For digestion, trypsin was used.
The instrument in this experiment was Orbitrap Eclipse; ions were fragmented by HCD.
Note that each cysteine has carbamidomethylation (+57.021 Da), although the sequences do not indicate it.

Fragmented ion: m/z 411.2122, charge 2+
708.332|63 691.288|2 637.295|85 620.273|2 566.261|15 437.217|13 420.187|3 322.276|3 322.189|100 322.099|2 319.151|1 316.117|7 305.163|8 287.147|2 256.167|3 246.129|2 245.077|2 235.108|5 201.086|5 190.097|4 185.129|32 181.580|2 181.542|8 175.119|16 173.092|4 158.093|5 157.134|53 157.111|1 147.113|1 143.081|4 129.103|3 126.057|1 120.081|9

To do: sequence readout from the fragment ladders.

Given a precursor m/z of 411.2122 and a charge of 2+, the neutral mass equals 820.410 Da.

y ions in order from the C-terminus, measured from water plus a proton (19.018):
y1 175.119: +156.101 = R
y2 322.189: +147.070 = F
y3 437.217: +115.028 = D
y4 566.261: +129.044 = E
y5 637.295: +71.034 = A
y6 708.332: +71.037 = A
Going from the last y ion to the whole peptide (MH+): 113.09 = L/I

Reading from the N-terminal end, the b series starts at a proton (1.007):
b2 185.129: +184.122 = a gap consistent with A + L/I
b3 256.167: +71.038 = A

Peptide matched to the spectrum: LAAEDFR, computed mass 820.408 Da. Note that the steps do not separate L from I.

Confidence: 99%
Peaks accounted for:
y1	175.119
y2	322.189
y3	437.217
y4	566.261
y5	637.295
y5(2+)	319.151
y6	708.332
b2	185.129
b3	256.167
y1-18	157.111
y1-17	158.093
y2-17	305.163
y3-17	420.187
y5-17	620.273
a2	157.134
int AA	143.081
int AE-28	173.092
int AE	201.086
int ED	245.077
int AED	316.117
F immonium	120.081